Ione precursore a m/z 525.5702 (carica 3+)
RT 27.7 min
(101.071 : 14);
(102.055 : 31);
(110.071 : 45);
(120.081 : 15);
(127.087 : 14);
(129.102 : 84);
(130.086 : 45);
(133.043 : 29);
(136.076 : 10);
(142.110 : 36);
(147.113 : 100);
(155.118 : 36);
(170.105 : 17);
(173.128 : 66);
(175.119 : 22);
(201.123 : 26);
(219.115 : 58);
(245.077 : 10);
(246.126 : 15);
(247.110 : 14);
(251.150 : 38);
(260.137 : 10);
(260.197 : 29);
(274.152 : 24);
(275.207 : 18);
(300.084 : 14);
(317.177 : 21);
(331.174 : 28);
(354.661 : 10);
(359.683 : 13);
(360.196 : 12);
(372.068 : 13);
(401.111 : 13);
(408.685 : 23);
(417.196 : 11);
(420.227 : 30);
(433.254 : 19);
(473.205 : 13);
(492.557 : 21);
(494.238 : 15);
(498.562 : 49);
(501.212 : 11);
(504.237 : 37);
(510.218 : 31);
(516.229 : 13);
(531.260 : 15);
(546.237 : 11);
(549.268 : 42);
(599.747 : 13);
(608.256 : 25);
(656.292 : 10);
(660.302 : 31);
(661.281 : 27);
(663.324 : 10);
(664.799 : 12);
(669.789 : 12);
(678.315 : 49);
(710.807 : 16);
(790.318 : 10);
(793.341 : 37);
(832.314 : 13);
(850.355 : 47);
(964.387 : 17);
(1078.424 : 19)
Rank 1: M(ox)VLHNNGDEEC(cam)LK
Reliability: near certain, 99%
Alternative assignments: nothing close
Mods: oxidation on M1 and carbamidomethylation on C11
Calculated mass: 1573.6865 Da
Backbone bonds with an ion: 9 of 12
Residues whose order the peaks leave open: M1-V2, H4-N6
Marked peaks:
102.055	E immonium
110.071	H immonium
129.102	y1-H2O
130.086	y1-NH3
133.043	C(cam) immonium
147.113	y1
219.115	a2
245.077	internal-DE
247.110	b2
251.150	internal-LH
260.197	y2
354.661	b6-NH3++
360.196	b3
420.227	y3
433.254	b4-CH4SO
504.237	prec-CH4SO+++
531.260	y4-H2O
549.268	y4
599.747	y10-NH3++
608.256	y10++
656.292	y11-NH3++
660.302	y5-H2O
661.281	y5-NH3
664.799	y11++
678.315	y5
793.341	y6
850.355	y7

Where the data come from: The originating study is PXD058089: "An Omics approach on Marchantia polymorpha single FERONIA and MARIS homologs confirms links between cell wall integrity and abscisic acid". Biological source: Marchantia polymorpha. The study compares Marchantia polymorpha knock-down mutants of the FERONIA homolog (Mpfer-1) and the MARIS homolog (Mpmri-1) with wild-type Tak-1 and Tak-2 by transcriptomics and proteomics. It asks how these cell wall integrity components regulate defense and abscisic acid responses. Sample conditions: run type: fraction series; material: thallus with rhizoids; pooled conditions: Tak-1, Tak-2, Mpfer-1, Mpmri-1; extract: strong cation exchange fractionation; fraction: SCX fraction 7. Peptides were produced with trypsin as the protease. The spectra come from Q Exactive Plus, and fragmentation was by HCD.